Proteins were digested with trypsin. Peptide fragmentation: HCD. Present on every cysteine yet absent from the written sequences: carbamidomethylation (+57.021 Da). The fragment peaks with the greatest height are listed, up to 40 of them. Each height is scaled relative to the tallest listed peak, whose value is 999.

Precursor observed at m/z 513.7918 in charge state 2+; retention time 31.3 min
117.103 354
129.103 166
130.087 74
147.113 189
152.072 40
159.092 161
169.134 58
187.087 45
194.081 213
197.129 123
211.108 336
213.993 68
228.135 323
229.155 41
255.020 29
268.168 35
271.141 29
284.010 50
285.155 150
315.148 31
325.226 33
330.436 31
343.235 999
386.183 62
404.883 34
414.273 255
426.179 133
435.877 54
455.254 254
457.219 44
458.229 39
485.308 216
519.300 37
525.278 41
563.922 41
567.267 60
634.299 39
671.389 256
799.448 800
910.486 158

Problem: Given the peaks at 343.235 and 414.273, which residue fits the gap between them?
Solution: The match is alanine (A): gap 71.038, residue mass 71.037.

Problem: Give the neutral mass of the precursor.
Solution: 1025.569 Da, the result of (m/z minus 1.00728) times 2.

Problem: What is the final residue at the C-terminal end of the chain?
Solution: The residue is lysine (K).

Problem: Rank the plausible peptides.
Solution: VQGAWAAPVK (confidence 99%)

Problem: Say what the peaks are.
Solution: 129.103 (y1-H2O) | 130.087 (y1-NH3) | 147.113 (y1) | 159.092 (immonium W) | 169.134 (int(PV-CO)) | 197.129 (int(PV)) | 211.108 (b2-NH3) | 228.135 (b2) | 229.155 (y2-NH3) | 268.168 (int(APV)) | 285.155 (b3) | 315.148 (int(GAW)) | 325.226 (y3-H2O) | 343.235 (y3) | 386.183 (int(GAWA)) | 414.273 (y4) | 485.308 (y5) | 671.389 (y6) | 799.448 (y8) | 910.486 (y9-NH3)

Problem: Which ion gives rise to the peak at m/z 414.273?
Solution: The m/z 414.273 peak is y4, meaning the last 4 residues (APVK), charge 1+.

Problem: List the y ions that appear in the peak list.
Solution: y1, y3, y4, y5, y6 and y8.